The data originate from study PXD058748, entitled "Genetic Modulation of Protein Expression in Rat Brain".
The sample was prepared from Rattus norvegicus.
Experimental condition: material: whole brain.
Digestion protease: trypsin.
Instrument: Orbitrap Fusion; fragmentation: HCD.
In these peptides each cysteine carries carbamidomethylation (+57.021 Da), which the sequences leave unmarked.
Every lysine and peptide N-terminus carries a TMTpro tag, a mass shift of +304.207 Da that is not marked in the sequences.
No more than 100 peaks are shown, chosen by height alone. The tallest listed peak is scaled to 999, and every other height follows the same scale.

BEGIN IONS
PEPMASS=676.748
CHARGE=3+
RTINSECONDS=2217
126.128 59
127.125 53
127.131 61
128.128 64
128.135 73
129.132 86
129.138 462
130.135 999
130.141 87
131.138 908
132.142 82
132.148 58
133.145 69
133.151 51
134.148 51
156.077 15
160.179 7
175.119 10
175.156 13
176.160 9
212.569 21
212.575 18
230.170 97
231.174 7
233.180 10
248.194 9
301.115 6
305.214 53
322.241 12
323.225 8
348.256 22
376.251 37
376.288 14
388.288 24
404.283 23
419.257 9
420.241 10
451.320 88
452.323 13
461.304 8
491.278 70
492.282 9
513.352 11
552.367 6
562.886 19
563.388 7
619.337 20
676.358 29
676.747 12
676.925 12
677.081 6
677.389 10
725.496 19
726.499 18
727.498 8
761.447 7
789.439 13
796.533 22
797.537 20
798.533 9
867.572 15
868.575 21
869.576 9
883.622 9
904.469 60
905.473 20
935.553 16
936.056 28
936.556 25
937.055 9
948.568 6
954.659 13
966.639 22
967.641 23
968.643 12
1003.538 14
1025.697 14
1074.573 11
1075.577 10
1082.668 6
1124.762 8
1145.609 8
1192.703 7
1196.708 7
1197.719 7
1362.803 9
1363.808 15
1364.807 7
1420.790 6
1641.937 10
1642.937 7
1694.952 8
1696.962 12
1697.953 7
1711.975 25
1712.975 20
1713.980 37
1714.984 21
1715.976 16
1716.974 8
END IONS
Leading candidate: ADQGLDVAAKK
Assignment confidence: secure
Mods: only the fixed ones | Calculated mass: 2027.2197 Da | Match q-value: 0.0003 | From protein: Microtubule-associated protein 2 (Map2, P15146) | Location: 1037-1047 | Organism: Rattus norvegicus | Observed mass: 2027.222 Da | Order not shown by the fragments: G4-L5
Fragment annotation: reporter ion = 126.128; reporter ion = 127.125; reporter ion = 127.131; reporter ion = 128.128; reporter ion = 128.135; reporter ion = 129.132; reporter ion = 129.138; reporter ion = 130.135; reporter ion = 130.141; reporter ion = 131.138; reporter ion = 132.142; reporter ion = 132.148; reporter ion = 133.145; reporter ion = 133.151; reporter ion = 134.148; internal DQG = 301.115; intact tag = 305.214; a1 = 348.256; b1 = 376.251; y1 = 451.320; y1 iso1 = 452.323; b2 = 491.278; b2 iso1 = 492.282; y4++ = 513.352; y5++ = 562.886; y5++ iso1 = 563.388; b3 = 619.337; precursor+++ = 676.747; precursor+++ iso1 = 677.081; a5 = 761.447; b5 = 789.439; y2 = 883.622; b6 = 904.469; b6 iso1 = 905.473; y3 = 954.659; b7 = 1003.538; y4 = 1025.697; b8 = 1074.573; b8 iso1 = 1075.577; y5 = 1124.762; b9 = 1145.609